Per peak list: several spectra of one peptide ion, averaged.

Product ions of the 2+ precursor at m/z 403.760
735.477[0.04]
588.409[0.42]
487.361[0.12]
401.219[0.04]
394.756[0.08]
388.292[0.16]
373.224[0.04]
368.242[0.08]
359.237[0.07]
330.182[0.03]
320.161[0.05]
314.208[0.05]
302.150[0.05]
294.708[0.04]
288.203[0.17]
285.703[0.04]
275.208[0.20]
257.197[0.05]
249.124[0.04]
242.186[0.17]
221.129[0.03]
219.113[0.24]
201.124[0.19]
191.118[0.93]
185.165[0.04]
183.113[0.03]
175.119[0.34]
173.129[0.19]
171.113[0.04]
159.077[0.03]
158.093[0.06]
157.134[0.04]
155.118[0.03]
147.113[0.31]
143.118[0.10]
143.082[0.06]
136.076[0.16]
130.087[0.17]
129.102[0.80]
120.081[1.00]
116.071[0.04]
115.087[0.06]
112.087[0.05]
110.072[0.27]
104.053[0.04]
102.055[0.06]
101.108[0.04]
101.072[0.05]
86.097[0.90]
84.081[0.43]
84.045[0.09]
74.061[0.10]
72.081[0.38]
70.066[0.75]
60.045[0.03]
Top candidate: AFTVIKK
How sure: near certain, 99%
Mods: none
Formula: C39H67N9O9
From protein: Uroporphyrinogen decarboxylase (hemE, P29680)
Protein positions: 163-169
Order not shown by the fragments: none
Peaks accounted for: 120.081 is immonium F, 191.118 is a2, 86.097 is immonium L/I, 129.102 is y1-H2O, 84.081 is immonium K-NH3, 588.409 is y5, 72.081 is immonium V, 147.113 is y1, 219.113 is b2, 275.208 is y2, 201.124 is internal TV, 173.129 is internal TV-CO, 130.087 is y1-NH3, 242.186 is internal IK, 388.292 is y3, 487.361 is y4, 74.061 is immonium T, 394.756 is prec-H2O++, 368.242 is y6++, 359.237 is y6-H2O++, 320.161 is b3, 257.197 is y2-H2O, 302.150 is b3-H2O, 314.208 is internal TVI, 735.477 is y6, 285.703 is y5-H2O++, 294.708 is y5++, 401.219 is b4-H2O, 249.124 is internal FT, 101.108 is immonium K, 221.129 is internal FT-CO, 183.113 is internal TV-H2O

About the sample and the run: The specimen is from Escherichia coli. Fragmentation was carried out by HCD.